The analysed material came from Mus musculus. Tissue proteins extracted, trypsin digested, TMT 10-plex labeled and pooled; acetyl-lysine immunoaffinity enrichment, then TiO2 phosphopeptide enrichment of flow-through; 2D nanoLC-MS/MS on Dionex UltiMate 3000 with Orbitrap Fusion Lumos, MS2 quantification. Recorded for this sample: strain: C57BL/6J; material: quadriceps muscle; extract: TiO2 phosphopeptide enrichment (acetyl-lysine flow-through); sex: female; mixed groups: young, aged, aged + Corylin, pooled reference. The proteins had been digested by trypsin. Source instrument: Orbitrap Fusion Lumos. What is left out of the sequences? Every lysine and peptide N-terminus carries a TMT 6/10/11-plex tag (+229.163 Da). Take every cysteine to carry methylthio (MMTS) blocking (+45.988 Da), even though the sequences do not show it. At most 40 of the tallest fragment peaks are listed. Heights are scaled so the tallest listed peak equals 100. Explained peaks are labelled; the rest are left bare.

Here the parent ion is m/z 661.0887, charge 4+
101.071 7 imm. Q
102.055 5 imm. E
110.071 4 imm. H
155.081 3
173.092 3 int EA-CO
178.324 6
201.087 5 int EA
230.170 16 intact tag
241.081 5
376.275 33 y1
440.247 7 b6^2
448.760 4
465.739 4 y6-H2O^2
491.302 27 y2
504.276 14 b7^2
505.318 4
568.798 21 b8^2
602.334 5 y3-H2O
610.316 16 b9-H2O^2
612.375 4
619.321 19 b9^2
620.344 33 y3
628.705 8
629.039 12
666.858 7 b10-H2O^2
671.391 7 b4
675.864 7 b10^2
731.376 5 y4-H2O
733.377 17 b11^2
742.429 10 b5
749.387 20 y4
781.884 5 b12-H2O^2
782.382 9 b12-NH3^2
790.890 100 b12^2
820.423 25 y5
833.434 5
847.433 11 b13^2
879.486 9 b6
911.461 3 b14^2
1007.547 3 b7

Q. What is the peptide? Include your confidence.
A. {"ALQEAHQQ(deam)TLDDLQAEEDK": 0.98}

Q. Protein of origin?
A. Myosin-2 (Myh2, G3UW82), residues 1005 to 1023 (other genes whose proteins hold it: 4).

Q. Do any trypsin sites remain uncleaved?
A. There are none.